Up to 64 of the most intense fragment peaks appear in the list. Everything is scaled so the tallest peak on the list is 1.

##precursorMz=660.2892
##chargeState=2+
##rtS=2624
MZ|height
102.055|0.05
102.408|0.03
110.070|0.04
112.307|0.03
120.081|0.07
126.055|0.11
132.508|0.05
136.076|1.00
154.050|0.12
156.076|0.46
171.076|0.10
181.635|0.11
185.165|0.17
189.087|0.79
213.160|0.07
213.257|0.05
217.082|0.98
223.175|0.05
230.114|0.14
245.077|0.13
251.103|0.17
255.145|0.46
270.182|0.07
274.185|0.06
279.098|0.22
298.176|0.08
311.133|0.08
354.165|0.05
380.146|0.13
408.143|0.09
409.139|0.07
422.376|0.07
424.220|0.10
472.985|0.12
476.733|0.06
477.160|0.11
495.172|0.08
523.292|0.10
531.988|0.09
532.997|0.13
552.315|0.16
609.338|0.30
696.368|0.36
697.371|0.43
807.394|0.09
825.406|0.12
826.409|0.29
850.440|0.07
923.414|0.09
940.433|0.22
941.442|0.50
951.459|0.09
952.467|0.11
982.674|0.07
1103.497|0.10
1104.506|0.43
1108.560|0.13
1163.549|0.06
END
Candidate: SEYDESGPSIVH (99%)
Formula: C56H82N14O23
Precursor mass error: -2.9 ppm
Bonds covered: 8 of 11
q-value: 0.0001
From protein: Actin-7 (ACT7, P53492)
Position in protein: 362-373
Cleavage: one end was not made by the enzyme
Marked peaks: imm. E (102.055), imm. H (110.070), imm. Y (136.076), y1 (156.076), int(IV-28) (185.165), a2 (189.087), int(IV) (213.160), b2 (217.082), int(DE) (245.077), int(YD-28) (251.103), y2 (255.145), int(YD) (279.098), int(PSI) (298.176), b3 (380.146), int(EYD) (408.143), b4-18 (477.160), b4 (495.172), y5 (552.315), y6 (609.338), y7 (696.368), y8-18 (807.394), y8 (825.406), y9 (940.433), y10 (1103.497)

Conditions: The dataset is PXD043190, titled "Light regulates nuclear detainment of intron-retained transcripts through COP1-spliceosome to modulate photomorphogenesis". Biological source: Arabidopsis thaliana. Experimental condition: genotype: DCS1 overexpression (YFP tag); treatment: immunoprecipitation bait DCS1 (YFP tag). Enzymatic digestion was performed using trypsin. Note that the data were acquired on Orbitrap Fusion with HCD fragmentation.